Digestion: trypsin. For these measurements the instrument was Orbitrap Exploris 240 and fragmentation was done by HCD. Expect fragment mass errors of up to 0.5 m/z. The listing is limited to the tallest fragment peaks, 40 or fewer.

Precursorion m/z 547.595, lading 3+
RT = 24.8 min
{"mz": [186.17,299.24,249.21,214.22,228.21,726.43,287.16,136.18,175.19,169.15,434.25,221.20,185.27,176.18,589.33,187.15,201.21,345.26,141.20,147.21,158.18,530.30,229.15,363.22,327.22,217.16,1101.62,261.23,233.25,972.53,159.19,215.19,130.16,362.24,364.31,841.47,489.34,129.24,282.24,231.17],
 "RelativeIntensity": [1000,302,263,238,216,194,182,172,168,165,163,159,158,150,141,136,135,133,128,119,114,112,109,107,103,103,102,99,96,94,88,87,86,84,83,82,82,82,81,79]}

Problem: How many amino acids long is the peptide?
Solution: 14 residues long.

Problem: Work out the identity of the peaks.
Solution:
158.18	y1-NH3+
175.19	y1+
186.17	a2+
214.22	b2+
221.20	b4++
299.24	a3+
327.22	b3+
589.33	y5+
726.43	y6+
841.47	y7+
972.53	y8+
1101.62	y9+

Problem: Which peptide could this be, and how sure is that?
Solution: NVINVEMDHGELDR (prob. 0.99)

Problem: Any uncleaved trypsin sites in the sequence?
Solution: None present.

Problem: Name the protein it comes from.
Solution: Acyl-coenzyme A oxidase (LOC552757, A0A7M7MUI6), residues 369 to 382.